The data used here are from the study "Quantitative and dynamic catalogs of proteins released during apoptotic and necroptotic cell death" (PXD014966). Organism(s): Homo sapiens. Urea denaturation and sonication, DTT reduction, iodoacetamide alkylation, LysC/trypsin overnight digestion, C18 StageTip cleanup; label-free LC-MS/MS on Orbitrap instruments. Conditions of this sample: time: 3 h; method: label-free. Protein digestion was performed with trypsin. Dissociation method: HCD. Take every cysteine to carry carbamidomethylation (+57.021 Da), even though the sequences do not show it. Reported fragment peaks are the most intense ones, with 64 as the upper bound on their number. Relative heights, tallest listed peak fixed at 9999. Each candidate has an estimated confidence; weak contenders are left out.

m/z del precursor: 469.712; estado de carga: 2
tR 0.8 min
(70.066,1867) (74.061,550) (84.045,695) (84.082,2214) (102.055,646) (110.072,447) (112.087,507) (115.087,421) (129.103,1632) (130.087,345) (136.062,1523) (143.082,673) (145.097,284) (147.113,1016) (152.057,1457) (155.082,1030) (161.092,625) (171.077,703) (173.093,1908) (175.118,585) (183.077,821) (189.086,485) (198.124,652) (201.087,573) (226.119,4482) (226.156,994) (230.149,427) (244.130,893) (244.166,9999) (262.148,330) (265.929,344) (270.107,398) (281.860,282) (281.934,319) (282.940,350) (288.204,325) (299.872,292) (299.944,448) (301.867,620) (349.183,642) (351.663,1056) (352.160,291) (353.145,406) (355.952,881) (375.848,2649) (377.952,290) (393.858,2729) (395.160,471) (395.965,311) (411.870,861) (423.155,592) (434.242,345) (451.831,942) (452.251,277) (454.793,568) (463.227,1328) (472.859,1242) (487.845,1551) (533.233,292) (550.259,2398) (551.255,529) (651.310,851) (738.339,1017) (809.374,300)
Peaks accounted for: 74.061 imm T; 84.045 imm E-H2O; 102.055 a1; 112.087 imm R-NH3; 173.093 a2; 175.118 y1; 183.077 b2-H2O; 201.087 b2; 262.148 y2; 270.107 b3-H2O; 349.183 y3; 463.227 y4; 533.233 y5-NH3; 550.259 y5; 651.310 y6; 738.339 y7; 809.374 y8
Proposed peptide: EASTSNSSR
Chance of being right: 99%
Chemical formula: C34H59N13O18; Calculated mass: 937.4101 Da; Share of listed intensity explained: 21%; Bonds covered: 8 of 8; Organism: Homo sapiens; Precursor neutral mass: 937.409 Da; Residues whose order the peaks leave open: none